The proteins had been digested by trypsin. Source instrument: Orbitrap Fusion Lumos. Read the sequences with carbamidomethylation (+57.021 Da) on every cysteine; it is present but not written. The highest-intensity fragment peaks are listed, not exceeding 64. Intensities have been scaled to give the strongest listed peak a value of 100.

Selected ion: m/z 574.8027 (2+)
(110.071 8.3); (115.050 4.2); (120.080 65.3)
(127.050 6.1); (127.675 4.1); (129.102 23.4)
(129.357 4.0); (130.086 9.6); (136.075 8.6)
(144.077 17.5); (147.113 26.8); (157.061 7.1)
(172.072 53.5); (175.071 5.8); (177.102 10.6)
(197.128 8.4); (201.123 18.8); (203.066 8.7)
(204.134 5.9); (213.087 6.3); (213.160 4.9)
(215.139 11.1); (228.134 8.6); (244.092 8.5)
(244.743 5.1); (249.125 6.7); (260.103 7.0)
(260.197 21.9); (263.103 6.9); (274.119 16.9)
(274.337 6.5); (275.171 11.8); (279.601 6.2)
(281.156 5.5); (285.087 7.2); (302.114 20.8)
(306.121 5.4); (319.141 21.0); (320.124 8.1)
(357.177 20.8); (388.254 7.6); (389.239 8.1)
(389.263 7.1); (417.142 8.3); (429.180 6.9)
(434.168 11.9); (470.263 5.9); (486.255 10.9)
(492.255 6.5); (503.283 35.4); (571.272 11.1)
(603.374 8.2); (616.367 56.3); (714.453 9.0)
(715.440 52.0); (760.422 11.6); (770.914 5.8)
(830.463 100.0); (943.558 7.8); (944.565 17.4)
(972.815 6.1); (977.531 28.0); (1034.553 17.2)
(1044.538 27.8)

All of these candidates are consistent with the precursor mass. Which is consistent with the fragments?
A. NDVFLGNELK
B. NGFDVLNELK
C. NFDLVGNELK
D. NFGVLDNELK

B; NGFDVLNELK.

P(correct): 99%
Assigned peaks:
immonium F 120.08
y1-H2O 129.10
y1-NH3 130.09
a2 144.08
y1 147.11
b2 172.07
VL internal 213.16
LN internal 228.13
NE internal 244.09
y2 260.20
FD internal 263.10
b3-NH3 302.11
b3 319.14
GFD internal 320.12
LNE internal 357.18
y3 389.24
b4-NH3 417.14
b4 434.17
LNEL internal 470.26
y4-NH3 486.26
y4 503.28
y5 616.37
y6 715.44
y7 830.46
y8 977.53
y9 1034.55